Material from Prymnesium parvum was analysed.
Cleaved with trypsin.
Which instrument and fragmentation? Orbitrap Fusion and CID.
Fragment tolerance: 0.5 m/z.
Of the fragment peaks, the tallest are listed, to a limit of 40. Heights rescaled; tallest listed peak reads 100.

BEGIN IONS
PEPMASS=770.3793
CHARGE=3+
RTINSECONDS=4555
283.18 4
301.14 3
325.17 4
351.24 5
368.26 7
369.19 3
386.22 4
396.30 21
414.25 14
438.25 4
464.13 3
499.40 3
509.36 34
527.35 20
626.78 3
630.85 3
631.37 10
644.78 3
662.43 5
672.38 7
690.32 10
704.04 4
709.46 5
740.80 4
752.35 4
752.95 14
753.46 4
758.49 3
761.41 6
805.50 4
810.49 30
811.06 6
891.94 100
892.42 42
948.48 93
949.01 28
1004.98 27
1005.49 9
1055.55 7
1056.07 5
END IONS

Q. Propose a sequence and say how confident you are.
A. AGATLLYDSEPVSEEKETELK
Confidence: 0.99

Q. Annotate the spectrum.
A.
y15++: 891.94
y16++: 948.48
b9: 892.42
b6-H2O: 509.36
y14++: 810.49
y17++: 1004.98
b5-H2O: 396.30
b6: 527.35
b5: 414.25
y13++: 752.95
b7: 690.32
y8: 1005.49
y18++: 1055.55
b7-H2O: 672.38
y12++: 709.46
b4-H2O: 283.18
a5: 386.22
b8: 805.50
b4: 301.14
y11++: 644.78

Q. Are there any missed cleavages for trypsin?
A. 1, on the C-terminal side of K16.

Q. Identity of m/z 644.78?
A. At m/z 644.78 the ion is y11++, which denotes the last 11 residues (PVSEEKETELK), charge 2+.